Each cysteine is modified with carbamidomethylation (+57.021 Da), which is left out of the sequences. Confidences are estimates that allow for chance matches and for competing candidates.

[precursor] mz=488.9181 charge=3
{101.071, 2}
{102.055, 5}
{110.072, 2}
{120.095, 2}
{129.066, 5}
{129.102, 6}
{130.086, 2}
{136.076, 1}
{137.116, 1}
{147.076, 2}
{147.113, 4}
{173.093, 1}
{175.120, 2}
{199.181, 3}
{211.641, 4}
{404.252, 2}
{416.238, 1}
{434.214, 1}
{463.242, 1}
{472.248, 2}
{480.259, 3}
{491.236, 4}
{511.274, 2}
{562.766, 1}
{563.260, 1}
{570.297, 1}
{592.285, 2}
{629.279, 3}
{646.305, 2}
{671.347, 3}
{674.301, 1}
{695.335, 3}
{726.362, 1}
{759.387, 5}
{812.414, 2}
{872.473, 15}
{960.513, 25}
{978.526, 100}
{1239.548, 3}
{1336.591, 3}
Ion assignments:
| m/z | ion |
|---|---|
| 102.055 | Imm-E |
| 671.347 | y6 |
| 695.335 | b6 |
| 101.071 | Imm-Q |
| 137.116 | y1-H2O |
| 570.297 | y5 |
Likeliest peptide: AAR(+10.01)EEQVTSEQAK(+8.01), probability 65%

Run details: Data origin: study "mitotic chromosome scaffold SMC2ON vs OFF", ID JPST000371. This one is from Gallus gallus. Conditions of this sample: material: mitotic chromosome scaffold; silac mix: SMC2 on versus SMC2 off. The proteins underwent trypsin digestion. Instrument used: LTQ Orbitrap Velos.